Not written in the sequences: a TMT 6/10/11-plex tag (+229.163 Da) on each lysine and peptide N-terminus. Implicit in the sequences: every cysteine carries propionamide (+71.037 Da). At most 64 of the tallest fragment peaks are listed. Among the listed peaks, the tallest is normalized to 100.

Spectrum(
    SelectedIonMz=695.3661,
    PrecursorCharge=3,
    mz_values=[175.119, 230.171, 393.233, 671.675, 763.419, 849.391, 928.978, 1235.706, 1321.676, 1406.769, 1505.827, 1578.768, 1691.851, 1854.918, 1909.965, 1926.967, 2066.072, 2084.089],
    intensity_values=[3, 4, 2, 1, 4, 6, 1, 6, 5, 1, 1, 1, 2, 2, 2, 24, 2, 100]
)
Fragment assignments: 175.119 -> y1 | 230.171 -> intact tag | 393.233 -> b1 | 763.419 -> b5 | 849.391 -> y7 | 1235.706 -> b7 | 1321.676 -> y9 | 1406.769 -> b9 | 1505.827 -> b10 | 1578.768 -> y12 | 1691.851 -> y13 | 1909.965 -> b13 | 2084.089 -> precursor
Peptide call: YLAADKDGNVTCER
Conf.: 0.99
Mods: only the fixed ones
Formula: C83[13C]8H148N22[15N]2O29S
Precursor error: -0.4 ppm
Explained intensity: 82%
Backbone bonds with an ion: 7 of 13
Source protein: Fascin (Fscn1, Q61553)
Taxon: Mus musculus
Neutral mass: 2083.076 Da
Order not shown by the fragments: A3-D5, K6-D7, G8-N9, T11-E13

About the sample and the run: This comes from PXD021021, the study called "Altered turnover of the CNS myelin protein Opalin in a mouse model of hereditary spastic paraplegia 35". Source organism: Mus musculus. Conditions of this sample: material: brain myelin; mixed conditions: wild type and FA2H knockout at 6, 13 and 17 months. The enzyme used for digestion was trypsin. Source instrument: LTQ Orbitrap Velos. Fragment peaks have been charge-reduced to 1+ wherever their charge could be determined.